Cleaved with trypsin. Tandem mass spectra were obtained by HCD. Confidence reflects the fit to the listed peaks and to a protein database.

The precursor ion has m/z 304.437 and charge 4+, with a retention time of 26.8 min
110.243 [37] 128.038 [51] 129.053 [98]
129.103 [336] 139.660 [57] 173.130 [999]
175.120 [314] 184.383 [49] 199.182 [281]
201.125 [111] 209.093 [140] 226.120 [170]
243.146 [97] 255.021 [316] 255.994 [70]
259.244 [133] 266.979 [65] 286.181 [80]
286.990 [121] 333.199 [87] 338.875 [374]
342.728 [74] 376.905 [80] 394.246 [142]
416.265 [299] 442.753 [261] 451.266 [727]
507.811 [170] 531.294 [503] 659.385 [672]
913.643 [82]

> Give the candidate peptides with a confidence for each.
SLINKKDLQR - 99%

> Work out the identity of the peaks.
173.13 a2 | 175.12 y1 | 201.13 b2 | 243.15 internal-NK | 338.88 y8^3+ | 342.73 b6^2+ | 394.25 y6^2+ | 416.27 y3 | 442.75 y7-17^2+ | 451.27 y7^2+ | 507.81 y8^2+ | 531.29 y4 | 659.39 y5

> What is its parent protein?
Inositol polyphosphate 5-phosphatase OCRL (OCRL, Q01968), residues 437 to 446.

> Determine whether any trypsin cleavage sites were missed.
The chain stayed uncut after K5 and K6, which makes 2.

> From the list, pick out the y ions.
y1, y3, y4, y5, y6, y7 and y8.